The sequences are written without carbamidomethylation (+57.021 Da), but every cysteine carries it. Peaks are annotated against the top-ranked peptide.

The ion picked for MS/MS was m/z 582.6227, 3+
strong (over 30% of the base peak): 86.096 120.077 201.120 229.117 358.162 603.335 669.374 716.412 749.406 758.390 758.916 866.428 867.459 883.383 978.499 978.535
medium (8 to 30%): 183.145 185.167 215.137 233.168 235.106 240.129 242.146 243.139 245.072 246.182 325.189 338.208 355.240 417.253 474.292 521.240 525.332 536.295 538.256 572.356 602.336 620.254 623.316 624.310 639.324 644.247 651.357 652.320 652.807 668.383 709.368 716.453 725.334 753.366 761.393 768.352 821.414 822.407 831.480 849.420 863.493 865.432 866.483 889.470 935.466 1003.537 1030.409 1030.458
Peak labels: y2 +VK at 246.182 | y4 +DI at 474.292 | y5 +E at 603.335 | y6 +I at 716.412 | y7 +F at 863.493 | y8 +D at 978.499 | b5 at 538.256 | b7 +TE at 768.352 | b8 +D at 883.383 | b9 +F at 1030.458 | b5-NH3 at 521.240 | int. IED at 358.162 | immonium L/I at 86.096
Plausible peptides:
* [Gln->pyro-Glu]-QKPSNTEDFIEDIVK 99%
Formula: C77H120N18O28
Precursor mass error: -3.2 ppm
Matched intensity: 26%
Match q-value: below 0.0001
From protein: ATP-dependent DNA helicase Q1 (RECQL, P46063)
Residues: 292-306
Order not shown by the fragments: Q1-N5, T6-E7, D12-I13, V14-K15

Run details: Taxonomy: Homo sapiens. Tryptic digest of 4 µg cell lysate injected directly on a 2 m, 100 µm i.d. monolithic silica C18 capillary column; 8 h gradient at 500 nL/min; TripleTOF 5600; UniProt search, 1% FDR. The protease here was trypsin. Spectra from TripleTOF 5600.